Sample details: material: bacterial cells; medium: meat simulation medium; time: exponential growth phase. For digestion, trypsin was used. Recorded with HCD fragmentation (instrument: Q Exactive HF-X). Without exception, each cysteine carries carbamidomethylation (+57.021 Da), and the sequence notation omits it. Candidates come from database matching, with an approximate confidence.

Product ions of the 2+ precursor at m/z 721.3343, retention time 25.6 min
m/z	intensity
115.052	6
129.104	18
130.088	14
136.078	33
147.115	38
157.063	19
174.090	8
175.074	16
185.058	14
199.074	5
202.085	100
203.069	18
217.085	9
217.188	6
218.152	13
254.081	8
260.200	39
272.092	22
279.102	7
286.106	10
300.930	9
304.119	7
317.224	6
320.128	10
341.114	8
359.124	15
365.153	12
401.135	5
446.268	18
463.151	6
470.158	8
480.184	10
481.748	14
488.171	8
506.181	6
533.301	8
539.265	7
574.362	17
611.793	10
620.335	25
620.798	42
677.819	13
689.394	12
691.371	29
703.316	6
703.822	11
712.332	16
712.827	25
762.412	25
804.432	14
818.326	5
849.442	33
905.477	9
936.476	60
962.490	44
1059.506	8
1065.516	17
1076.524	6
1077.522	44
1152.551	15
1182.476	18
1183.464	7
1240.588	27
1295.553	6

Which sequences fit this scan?
DSSSESSAASSEVAK (prob. 0.90)

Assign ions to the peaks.
129.104 [y1-H2O] | 130.088 [y1-NH3] | 147.115 [y1] | 175.074 [a2] | 185.058 [b2-H2O] | 203.069 [b2] | 218.152 [y2] | 272.092 [b3-H2O] | 286.106 [SSE-H2O internal] | 304.119 [SSE internal] | 317.224 [y3] | 359.124 [b4-H2O] | 446.268 [y4] | 488.171 [b5-H2O] | 506.181 [b5] | 533.301 [y5] | 620.335 [y6] | 691.371 [y7] | 762.412 [y8] | 849.442 [y9] | 936.476 [y10] | 1065.516 [y11] | 1152.551 [y12] | 1295.553 [b14]

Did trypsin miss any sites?
Zero.

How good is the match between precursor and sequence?
The theoretical value, m/z 721.3181, yields a relative error of +22.5 ppm.